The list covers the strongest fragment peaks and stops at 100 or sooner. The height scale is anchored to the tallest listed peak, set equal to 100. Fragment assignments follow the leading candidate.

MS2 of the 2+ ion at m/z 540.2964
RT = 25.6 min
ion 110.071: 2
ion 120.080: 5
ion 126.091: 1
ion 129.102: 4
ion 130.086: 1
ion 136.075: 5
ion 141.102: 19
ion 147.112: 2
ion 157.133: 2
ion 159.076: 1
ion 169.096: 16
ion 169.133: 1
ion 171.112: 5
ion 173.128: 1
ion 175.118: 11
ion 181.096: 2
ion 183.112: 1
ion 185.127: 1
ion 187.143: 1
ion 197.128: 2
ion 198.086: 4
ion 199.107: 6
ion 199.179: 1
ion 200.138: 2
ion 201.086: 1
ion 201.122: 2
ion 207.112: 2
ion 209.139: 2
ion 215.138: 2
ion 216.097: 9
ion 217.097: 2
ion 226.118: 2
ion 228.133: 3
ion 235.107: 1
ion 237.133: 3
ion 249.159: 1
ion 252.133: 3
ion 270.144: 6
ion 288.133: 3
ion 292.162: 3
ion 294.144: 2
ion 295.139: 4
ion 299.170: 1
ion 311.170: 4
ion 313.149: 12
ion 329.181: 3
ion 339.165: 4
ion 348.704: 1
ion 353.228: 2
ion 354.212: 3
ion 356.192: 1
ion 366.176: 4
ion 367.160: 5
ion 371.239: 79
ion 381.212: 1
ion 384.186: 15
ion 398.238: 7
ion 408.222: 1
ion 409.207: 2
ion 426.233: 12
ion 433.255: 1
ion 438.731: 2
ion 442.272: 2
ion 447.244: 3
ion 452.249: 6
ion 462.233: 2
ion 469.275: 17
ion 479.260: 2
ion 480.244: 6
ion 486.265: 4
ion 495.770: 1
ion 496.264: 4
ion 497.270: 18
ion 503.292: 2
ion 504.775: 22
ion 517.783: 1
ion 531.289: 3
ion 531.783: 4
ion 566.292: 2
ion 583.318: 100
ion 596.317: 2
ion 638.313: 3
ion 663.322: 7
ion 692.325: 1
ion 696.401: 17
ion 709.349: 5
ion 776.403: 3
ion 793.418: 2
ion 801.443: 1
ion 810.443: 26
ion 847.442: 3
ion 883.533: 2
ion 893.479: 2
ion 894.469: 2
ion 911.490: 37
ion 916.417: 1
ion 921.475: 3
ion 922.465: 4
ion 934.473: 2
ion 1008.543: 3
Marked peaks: 175.118 (y1), 371.239 (y3), 486.265 (y4), 583.318 (y5), 292.162 (y5^2), 696.401 (y6), 348.704 (y6^2), 810.443 (y7), 911.490 (y8), 1008.543 (y9), 504.775 (y9^2), 169.096 (b2), 270.144 (b3), 384.186 (b4), 497.270 (b5), 709.349 (b7), 353.228 (y3-18), 354.212 (y3-17), 566.292 (y5-17), 793.418 (y7-17), 893.479 (y8-18), 894.469 (y8-17), 447.244 (y8-18^2), 495.770 (y9-18^2), 496.264 (y9-17^2), 252.133 (b3-18), 366.176 (b4-18), 367.160 (b4-17), 479.260 (b5-18), 480.244 (b5-17), 692.325 (b7-17), 141.102 (a2), 356.192 (a4), 469.275 (a5), 531.289 (precursor-18^2), 531.783 (precursor-17^2), 169.133 (int PV-28), 171.112 (int PT-28), 181.096 (int PT-18), 197.128 (int PV), 198.086 (int TN-18), 199.107 (int PT), 200.138 (int NL-28), 216.097 (int TN), 228.133 (int NL), 295.139 (int PTN-18), 311.170 (int TNL-18), 313.149 (int PTN), 329.181 (int TNL), 409.207 (int PDPV), 426.233 (int PTNL), 638.313 (int PTNLPD)
Suggested sequence: APTNLPDPVR
Confidence: very high, 99%
Molecular formula: C47H78N14O15; Precursor mass error: +1.1 ppm; Share of listed intensity explained: 83%; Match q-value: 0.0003; Precursor neutral mass: 1078.578 Da; Residues the ladder does not order: P8-V9

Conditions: Experimental condition: organism: mouse gut microbiome with Escherichia coli spike-in; material: feces peptides spiked with E. coli peptides; treatment: 13C-labeled E. coli peptide spike-in; dose: 50 atom% 13C. The protease used was trypsin. For these measurements the instrument was Orbitrap Fusion and fragmentation was done by HCD.